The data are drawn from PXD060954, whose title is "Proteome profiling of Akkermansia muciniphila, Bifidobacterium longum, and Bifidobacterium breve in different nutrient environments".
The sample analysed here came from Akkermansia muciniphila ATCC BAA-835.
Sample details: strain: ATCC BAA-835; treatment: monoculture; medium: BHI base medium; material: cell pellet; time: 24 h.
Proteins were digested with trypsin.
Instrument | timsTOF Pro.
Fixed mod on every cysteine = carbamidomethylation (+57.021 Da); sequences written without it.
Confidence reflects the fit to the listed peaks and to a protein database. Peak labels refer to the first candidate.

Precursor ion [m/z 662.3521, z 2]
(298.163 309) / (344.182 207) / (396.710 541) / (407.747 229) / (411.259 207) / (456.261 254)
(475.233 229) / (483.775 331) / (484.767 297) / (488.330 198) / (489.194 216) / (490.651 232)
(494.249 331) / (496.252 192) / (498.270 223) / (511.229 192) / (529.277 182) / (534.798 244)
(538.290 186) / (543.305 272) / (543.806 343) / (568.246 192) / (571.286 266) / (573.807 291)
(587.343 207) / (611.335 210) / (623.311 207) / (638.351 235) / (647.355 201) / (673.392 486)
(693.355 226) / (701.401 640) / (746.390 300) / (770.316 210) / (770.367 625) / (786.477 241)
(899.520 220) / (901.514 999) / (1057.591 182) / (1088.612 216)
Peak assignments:
623.311,y6
770.367,y7
701.401,b6
901.514,b8
475.233,internal NNVF
Proposed peptide: LLNNVFLSTTMA 55% or none of these 45%
Neutral mass: 1322.690 Da